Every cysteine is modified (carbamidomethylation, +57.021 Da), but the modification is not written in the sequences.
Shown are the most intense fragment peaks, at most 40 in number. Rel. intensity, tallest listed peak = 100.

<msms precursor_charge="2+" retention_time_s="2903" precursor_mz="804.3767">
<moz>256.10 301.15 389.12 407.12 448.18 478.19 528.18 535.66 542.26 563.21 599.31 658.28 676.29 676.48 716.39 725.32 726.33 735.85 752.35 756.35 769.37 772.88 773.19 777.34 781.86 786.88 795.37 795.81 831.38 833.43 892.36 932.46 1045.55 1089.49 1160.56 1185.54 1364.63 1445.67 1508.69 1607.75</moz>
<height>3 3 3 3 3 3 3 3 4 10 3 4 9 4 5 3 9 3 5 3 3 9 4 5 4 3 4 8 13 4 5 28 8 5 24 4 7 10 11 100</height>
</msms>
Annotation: y6 (716.39), y8 +TD (932.46), y9 +I (1045.55), y10 +D (1160.56), y12 +GM[Oxidation] (1364.63), y13 2+ +S (726.33), y14 +G (1508.69), b4 (301.15), b5 +M[Oxidation] (448.18), b6 +D (563.21), b7 +I (676.29), b8 +T (777.34), b9 +D (892.36), b7-H2O (658.28), precursor-H2O 2+ (795.37), precursor (1607.75)
Best candidate: VGSGM[Oxidation]DITDEDIIAR
Match confidence: almost certain, 99%
Close rivals: none
Mods: oxidation on M5
Precursor mass error: -7.5 ppm
Bonds covered: 9 of 14
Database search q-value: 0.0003
Order not fixed by the main ion series: E10-R15

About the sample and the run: Proteins were proteolysed with trypsin. The mass spectrometer was timsTOF Pro.